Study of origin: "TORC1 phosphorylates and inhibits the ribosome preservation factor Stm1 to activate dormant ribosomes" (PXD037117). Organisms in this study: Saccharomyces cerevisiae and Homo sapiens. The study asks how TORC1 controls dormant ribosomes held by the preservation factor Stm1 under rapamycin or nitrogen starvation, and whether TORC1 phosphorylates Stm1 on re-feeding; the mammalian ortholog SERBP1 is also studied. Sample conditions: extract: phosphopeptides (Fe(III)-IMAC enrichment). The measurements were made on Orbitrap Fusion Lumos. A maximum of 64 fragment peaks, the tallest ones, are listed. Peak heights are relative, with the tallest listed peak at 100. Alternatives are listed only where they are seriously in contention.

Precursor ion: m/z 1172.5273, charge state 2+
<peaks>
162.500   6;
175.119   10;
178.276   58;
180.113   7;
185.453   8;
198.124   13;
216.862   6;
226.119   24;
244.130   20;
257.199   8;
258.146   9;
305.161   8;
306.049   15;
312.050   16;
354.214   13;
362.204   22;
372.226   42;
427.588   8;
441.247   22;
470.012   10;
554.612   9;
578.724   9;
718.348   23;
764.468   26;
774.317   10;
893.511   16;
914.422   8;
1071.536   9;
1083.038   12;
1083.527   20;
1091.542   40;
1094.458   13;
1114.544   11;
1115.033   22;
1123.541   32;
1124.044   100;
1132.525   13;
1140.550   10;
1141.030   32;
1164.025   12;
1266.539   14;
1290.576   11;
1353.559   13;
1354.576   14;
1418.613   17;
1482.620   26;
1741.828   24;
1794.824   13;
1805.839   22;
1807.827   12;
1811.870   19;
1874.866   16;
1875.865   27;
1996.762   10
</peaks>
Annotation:
  226.119 b2-H2O
  244.130 b2
  258.146 y2-NH3
  354.214 b3-H2O
  362.204 y3
  372.226 b3
  441.247 b4-H3PO4
  718.348 y6
  764.468 b7-H3PO4
  893.511 b8-H3PO4
  1094.458 y9
  1123.541 prec-H3PO4++
  1164.025 prec-NH3++
  1266.539 y11
  1353.559 y12
  1354.576 y12 13C
  1418.613 y13-CH4SO
  1482.620 y13
  1741.828 y16-CH4SO
  1805.839 y16
  1874.866 y17-H3PO4
  1875.865 y17-H3PO4 13C
Plausible peptides:
1) DKKS(ph)PLIESTANM(ox)DNNQSQK (99%)
Elemental formula: C91H155N28O40PS; Monoisotopic mass: 2343.0414 Da; Bonds covered: 9 of 19